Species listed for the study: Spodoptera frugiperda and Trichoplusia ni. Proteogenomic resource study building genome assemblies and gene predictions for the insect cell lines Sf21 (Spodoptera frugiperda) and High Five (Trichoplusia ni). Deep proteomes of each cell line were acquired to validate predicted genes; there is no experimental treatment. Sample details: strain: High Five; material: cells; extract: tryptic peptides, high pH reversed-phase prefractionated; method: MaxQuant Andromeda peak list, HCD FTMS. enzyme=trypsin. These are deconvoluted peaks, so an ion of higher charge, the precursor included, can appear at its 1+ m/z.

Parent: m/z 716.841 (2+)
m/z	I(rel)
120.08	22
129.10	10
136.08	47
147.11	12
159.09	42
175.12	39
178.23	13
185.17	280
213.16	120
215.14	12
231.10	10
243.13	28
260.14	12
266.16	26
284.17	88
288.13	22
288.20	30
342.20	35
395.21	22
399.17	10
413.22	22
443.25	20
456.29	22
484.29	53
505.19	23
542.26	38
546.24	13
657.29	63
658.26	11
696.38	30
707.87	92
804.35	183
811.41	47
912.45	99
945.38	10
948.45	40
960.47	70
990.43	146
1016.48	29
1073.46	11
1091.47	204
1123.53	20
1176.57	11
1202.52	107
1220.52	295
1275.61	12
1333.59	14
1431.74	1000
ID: VIETWFDEEHK - very strong, 99%
Molecular formula: C66H93N15O21
Bond coverage: 10 of 10
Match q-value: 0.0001
Measured neutral mass: 1431.667 Da
Peak labels:
F immonium: 120.08
y1-H2O: 129.10
y1: 147.11
W immonium: 159.09
a2: 185.17
b2: 213.16
internal IE-CO: 215.14
internal ET: 231.10
internal IE: 243.13
internal TW-CO: 260.14
y2-H2O: 266.16
y2: 284.17
internal TW: 288.13
b3: 342.20
y3-H2O: 395.21
y3: 413.22
b4: 443.25
y4: 542.26
y8^2+: 546.24
y5: 657.29
y6: 804.35
y7: 990.43
y8-H2O: 1073.46
y8: 1091.47
y9-H2O: 1202.52
y9: 1220.52
y10: 1333.59